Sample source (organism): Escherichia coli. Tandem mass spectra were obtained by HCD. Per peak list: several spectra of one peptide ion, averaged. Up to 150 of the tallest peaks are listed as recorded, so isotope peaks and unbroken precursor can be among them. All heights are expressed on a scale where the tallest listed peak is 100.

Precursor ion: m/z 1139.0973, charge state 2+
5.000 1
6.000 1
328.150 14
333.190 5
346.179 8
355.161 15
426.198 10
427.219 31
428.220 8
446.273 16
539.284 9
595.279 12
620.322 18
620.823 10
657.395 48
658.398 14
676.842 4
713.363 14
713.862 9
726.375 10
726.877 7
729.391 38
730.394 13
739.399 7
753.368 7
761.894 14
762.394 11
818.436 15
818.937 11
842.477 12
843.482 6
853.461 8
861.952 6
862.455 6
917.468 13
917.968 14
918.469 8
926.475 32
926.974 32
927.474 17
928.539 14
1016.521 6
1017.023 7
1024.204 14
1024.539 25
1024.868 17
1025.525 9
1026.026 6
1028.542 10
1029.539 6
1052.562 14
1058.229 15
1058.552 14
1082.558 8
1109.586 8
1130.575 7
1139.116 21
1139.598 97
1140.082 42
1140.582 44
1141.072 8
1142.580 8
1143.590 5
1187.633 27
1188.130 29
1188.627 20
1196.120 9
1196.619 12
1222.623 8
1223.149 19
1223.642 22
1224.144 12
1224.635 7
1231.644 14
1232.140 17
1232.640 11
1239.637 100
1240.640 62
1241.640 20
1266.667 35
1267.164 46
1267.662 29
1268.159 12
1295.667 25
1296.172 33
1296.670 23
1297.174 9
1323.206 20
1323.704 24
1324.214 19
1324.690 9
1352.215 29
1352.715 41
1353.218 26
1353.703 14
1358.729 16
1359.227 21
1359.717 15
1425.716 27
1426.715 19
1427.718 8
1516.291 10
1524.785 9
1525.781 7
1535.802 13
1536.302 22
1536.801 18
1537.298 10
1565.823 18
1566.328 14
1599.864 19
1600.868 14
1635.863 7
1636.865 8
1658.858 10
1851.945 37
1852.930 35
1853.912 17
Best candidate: LAQLPTEVWPNGELPADLASR
Probability: 0.99
Also possible: none close
Calculated monoisotopic mass: 2276.1801 Da
Intensity explained: 35%
Cleavages seen: 11 of 20
Protein: Inorganic triphosphatase (ygiF, P30871)
Protein positions: 95-115
Fragment annotation: 328.15 is PTE internal; 333.19 is y3; 427.22 is PTEV internal; 428.22 is PTEV internal isotope; 446.27 is y4; 620.32 is y12 2+; 620.82 is y12 2+ isotope; 713.36 is y13 2+; 713.86 is y13 2+ isotope; 729.39 is y7; 730.39 is y7 isotope; 842.48 is y8; 843.48 is y8 isotope; 917.47 is y17-H2O 2+; 917.97 is y17-H2O 2+ isotope; 918.47 is y17-H2O 2+ 2nd isotope; 926.48 is y17 2+; 926.97 is y17 2+ isotope; 927.47 is y17 2+ 2nd isotope; 1028.54 is y10; 1029.54 is y10 isotope; 1082.56 is y20 2+; 1139.12 is p 2+; 1142.58 is y11; 1143.59 is y11 isotope; 1231.64 is b11-H2O; 1232.64 is b11-H2O isotope; 1239.64 is y12; 1240.64 is y12 isotope; 1241.64 is y12 2nd isotope; 1425.72 is y13; 1426.72 is y13 isotope; 1427.72 is y13 2nd isotope; 1524.79 is y14; 1525.78 is y14 isotope; 1851.95 is y17; 1852.93 is y17 isotope; 1853.91 is y17 2nd isotope